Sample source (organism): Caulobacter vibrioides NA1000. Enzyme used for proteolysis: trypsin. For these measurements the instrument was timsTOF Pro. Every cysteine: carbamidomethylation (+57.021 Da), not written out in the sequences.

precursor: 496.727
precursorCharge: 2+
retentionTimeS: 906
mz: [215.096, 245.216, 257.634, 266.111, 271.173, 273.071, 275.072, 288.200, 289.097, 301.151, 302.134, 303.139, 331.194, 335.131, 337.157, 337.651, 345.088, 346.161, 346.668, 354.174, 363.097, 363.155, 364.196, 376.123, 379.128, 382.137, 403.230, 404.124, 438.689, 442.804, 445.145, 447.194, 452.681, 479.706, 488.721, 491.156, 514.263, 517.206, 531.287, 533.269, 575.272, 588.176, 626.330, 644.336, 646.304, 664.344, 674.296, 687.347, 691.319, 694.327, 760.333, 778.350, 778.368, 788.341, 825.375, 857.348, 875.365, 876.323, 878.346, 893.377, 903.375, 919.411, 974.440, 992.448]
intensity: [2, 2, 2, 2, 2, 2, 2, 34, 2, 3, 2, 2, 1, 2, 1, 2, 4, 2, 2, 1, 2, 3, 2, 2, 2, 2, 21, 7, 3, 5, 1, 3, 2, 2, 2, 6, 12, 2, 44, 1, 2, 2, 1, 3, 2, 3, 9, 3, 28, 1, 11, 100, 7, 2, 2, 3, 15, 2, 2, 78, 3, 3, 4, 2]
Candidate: VDSCQDLR
Estimated probability: 99%
Elemental formula: C38H65N13O16S; Calculated monoisotopic mass: 991.4393 Da; Intensity explained: 80%; Bond coverage: 6 of 7; Protein: Glutamine synthetase (glnA, A0A0H3C9D7); Protein positions: 187-194; Measured neutral mass: 991.439 Da; Termini: one end was not made by the enzyme; Residues whose order the peaks leave open: L7-R8
Ion assignments: 778.350 [y(6)]; 893.377 [y(7)]; 531.287 [y(4)]; 288.200 [y(2)]; 691.319 [y(5)]; 403.230 [y(3)]; 875.365 [y(7)-H2O]; 514.263 [y(4)-NH3]; 760.333 [y(6)-H2O]; 674.296 [y(5)-NH3]; 404.124 [internal-CQD]; 491.156 [internal-DSCQ]; 345.088 [internal-DSC-H2O]; 447.194 [y(7)++]; 517.206 [internal-CQDL]; 337.651 [y(5)-NH3++]; 302.134 [b(3)]; 257.634 [y(4)-NH3++]; 271.173 [y(2)-NH3]; 289.097 [internal-CQ]; 992.448 [prec]; 346.161 [y(5)++]; 363.097 [internal-DSC]; 337.157 [y(5)-H2O++]